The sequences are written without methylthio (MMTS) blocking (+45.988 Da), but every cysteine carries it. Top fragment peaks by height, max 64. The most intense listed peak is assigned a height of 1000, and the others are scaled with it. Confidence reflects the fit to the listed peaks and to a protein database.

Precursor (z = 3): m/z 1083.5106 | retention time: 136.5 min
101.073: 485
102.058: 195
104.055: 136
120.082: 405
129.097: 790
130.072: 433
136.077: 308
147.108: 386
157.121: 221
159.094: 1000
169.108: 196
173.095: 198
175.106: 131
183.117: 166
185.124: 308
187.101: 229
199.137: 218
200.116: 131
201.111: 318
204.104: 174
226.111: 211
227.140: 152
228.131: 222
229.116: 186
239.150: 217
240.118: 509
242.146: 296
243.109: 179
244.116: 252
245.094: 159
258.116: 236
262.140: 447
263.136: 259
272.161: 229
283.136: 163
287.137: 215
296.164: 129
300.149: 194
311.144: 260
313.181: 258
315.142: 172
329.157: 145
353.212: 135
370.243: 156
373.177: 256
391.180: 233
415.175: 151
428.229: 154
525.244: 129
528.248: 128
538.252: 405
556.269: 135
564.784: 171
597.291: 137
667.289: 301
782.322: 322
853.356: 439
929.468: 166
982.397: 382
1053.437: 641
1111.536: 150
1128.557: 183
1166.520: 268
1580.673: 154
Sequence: QKIEDSVEQAIQWLDGNQLAEADEFEDK
How sure: 0.90
Other possibilities: none close
Molecular formula: C140H214N36O53; Precursor error: -1.8 ppm; Matched intensity: 41%; Backbone bonds with an ion: 13 of 27; Protein's organism: Solanum tuberosum
Marked peaks: [(159.094, "immonium W"), (1053.437, "y9"), (262.140, "y2"), (853.356, "y7"), (120.082, "immonium F"), (538.252, "y4"), (982.397, "y8"), (782.322, "y6"), (667.289, "y5"), (1166.520, "y10"), (373.177, "y3-18"), (391.180, "y3"), (239.150, "b2-18"), (1128.557, "b10"), (243.109, "int. NQ"), (564.784, "b10^2+"), (929.468, "b8"), (370.243, "b3"), (1580.673, "y14"), (428.229, "int. IQW"), (1111.536, "b10-17"), (597.291, "b5-17"), (556.269, "b10-17^2+")]

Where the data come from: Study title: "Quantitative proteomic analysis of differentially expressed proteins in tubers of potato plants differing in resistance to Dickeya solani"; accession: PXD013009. Sample: Solanum tuberosum. Recorded for this sample: material: tuber tissue. Proteins were cut into peptides with trypsin. Note that the instrument was Q Exactive.